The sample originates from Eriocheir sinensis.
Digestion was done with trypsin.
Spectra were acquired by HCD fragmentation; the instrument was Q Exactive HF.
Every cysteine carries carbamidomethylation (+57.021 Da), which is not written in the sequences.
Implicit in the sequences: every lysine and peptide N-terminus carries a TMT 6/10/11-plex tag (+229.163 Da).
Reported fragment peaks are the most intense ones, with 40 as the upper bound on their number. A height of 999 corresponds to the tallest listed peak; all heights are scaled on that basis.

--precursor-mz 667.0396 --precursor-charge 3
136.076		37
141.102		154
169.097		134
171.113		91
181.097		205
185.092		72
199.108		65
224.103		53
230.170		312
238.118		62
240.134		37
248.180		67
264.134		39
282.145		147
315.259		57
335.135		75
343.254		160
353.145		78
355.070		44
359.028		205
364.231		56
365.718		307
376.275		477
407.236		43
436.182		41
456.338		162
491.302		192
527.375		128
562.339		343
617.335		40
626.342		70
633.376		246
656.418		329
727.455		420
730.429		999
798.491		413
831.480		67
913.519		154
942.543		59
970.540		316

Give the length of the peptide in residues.
Number of residues: 16.

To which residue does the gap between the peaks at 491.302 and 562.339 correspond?
The match is alanine (A): gap 71.037, residue mass 71.037.

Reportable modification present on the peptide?
Yes, it bears deamidation on N7.

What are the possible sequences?
IIAEAAN[Deamidated]GPTTPAADK
Est. probability: 99%

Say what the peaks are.
y(1) (376.275), y(2) (491.302), y(3) (562.339), y(4) (633.376), y(5) (730.429), y(5)(2+) (365.718), y(6) (831.480), b(1) (343.254), b(2) (456.338), b(3) (527.375), b(4) (656.418), b(5) (727.455), b(6) (798.491), b(7) (913.519), b(8) (970.540), y(6)-H2O(2+) (407.236), a(1) (315.259), a(8) (942.543), internal-PA-CO (141.102), internal-PA (169.097), internal-PT-CO (171.113), internal-PT-H2O (181.097), internal-PT (199.108), internal-PAA (240.134), cleaved tag (230.170)

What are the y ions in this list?
y1, y2, y3, y4, y5 and y6.

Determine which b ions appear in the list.
b1, b2, b3, b4, b5, b6, b7 and b8.

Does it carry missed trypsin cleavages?
The peptide contains none.

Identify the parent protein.
glutamate dehydrogenase [NAD(P)(+)] (G3M5H4), residues 406 to 421 (not unique: other genes encoding it, 1).